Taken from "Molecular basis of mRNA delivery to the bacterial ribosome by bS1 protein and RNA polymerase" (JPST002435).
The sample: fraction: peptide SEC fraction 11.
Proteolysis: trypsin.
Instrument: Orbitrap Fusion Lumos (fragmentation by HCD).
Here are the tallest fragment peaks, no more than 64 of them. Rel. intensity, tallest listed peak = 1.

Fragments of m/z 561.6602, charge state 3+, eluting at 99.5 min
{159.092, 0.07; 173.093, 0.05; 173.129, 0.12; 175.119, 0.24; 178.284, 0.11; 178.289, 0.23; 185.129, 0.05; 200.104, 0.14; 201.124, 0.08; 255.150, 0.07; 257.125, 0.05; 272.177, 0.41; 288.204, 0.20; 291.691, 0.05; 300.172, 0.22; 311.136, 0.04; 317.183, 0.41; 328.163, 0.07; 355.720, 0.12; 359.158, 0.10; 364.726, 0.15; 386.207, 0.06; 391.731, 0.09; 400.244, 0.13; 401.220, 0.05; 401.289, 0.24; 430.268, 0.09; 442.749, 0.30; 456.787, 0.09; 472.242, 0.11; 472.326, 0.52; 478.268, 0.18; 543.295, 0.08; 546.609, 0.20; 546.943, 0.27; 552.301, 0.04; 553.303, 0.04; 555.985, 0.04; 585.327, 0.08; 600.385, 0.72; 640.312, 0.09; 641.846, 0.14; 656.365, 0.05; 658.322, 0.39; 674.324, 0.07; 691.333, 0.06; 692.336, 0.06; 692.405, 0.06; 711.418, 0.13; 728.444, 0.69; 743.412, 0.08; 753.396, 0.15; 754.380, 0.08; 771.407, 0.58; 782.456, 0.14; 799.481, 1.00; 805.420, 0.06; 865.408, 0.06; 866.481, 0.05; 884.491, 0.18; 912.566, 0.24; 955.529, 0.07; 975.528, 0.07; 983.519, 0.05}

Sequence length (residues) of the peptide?
15 residues in total.

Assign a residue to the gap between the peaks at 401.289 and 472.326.
Gap 71.037: alanine (A), residue mass 71.037.

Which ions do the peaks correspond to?
799.481 y(7)
600.385 y(5)
728.444 y(6)
771.407 b(7)
472.326 y(4)
272.177 a(2)
658.322 b(6)
175.119 y(1)
912.566 y(8)
401.289 y(3)
300.172 b(2)
288.204 y(2)
884.491 b(8)
364.726 y(6) 2+
753.396 b(7)-H2O
782.456 y(7)-NH3
200.104 int(AQ)
400.244 y(7) 2+
711.418 y(6)-NH3
359.158 int(TAAD)
640.312 b(6)-H2O
391.731 y(7)-NH3 2+
456.787 y(8) 2+
743.412 a(7)
543.295 b(5)
955.529 b(9)
159.092 immonium W
328.163 int(AQQ)
692.405 y(13) 2+
257.125 int(QQ)
401.220 b(3)
866.481 b(8)-H2O
173.093 int(TA)
185.129 int(LA)
555.985 parent-NH3 3+

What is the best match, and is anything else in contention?
WITAADILAQQALLR
Probability: 99%
Alternative assignments: none